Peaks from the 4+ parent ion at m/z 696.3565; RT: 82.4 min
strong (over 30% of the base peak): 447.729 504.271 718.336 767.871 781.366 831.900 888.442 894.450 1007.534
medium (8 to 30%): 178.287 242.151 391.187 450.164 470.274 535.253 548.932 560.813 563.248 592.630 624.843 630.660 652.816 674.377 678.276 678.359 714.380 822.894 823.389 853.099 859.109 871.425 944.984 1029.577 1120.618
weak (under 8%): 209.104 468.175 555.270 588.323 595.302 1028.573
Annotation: 588.323 = y5, 595.302 = y11(2+), 652.816 = y12(2+), 718.336 = y13(2+), 767.871 = y14(2+), 831.900 = y15(2+), 888.442 = y16(2+), 592.630 = y16(3+), 944.984 = y17(2+), 209.104 = b2, 781.366 = b7, 391.187 = b7(2+), 894.450 = b8, 447.729 = b8(2+), 1007.534 = b9, 504.271 = b9(2+), 1120.618 = b10, 560.813 = b10(2+), 624.843 = b11(2+), 674.377 = b12(2+), 822.894 = y15-H2O(2+), 823.389 = y15-NH3(2+), 242.151 = internal LQ
What it could be: {"AHPDVFNILLQVMDNGTLTDNNGRK": 0.90}
Formula: C119H192N36O39S | Mass error: +3.6 ppm | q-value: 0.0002 | Organism: Escherichia coli | Measured neutral mass: 2781.397 Da

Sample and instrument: The sample was obtained from Escherichia coli. Experimental condition: fraction: peptide SEC fraction 7. For digestion, trypsin was used. Acquisition details: instrument Orbitrap Fusion Lumos, fragmentation HCD.